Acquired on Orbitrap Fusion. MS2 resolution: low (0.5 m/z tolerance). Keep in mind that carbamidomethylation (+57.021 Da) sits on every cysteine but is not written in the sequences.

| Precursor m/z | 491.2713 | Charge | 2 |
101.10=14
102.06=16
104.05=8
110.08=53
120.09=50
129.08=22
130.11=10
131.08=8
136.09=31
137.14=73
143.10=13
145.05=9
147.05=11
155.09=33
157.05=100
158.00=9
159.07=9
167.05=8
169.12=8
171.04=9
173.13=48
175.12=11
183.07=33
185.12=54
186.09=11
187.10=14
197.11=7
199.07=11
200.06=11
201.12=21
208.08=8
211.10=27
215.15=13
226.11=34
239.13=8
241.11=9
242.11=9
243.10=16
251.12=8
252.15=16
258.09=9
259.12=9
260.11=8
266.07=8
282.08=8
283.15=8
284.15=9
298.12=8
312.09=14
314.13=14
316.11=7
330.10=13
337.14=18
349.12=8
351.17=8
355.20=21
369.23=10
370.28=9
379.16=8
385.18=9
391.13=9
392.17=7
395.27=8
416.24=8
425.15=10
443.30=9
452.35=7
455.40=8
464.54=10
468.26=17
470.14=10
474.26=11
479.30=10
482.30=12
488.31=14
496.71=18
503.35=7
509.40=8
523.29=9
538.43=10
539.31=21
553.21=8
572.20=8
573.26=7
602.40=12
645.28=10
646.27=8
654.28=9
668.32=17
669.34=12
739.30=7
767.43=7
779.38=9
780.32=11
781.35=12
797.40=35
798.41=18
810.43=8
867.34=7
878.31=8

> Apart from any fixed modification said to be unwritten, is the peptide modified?
Yes - a heavy SILAC label on K9.

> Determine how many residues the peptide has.
Peptide length = 9 residues.

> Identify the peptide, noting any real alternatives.
ALEEALEAK[Label:13C(6)15N(2)], confident

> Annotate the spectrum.
155.09 y1
226.11 y2
355.20 y3
468.26 y4
539.31 y5
668.32 y6
797.40 y7
185.12 b2
314.13 b3
137.14 y1-H2O
337.14 y3-H2O
779.38 y7-H2O
780.32 y7-NH3
167.05 b2-H2O
425.15 b4-H2O
739.30 b7-NH3
157.05 a2
482.30 prec-H2O++
798.41 y7 13C

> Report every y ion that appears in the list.
y1, y2, y3, y4, y5, y6 and y7.

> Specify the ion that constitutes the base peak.
m/z 157.05 is identified as a2, representing the first 2 residues (AL), charge 1+, minus CO.

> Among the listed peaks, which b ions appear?
b2 and b3.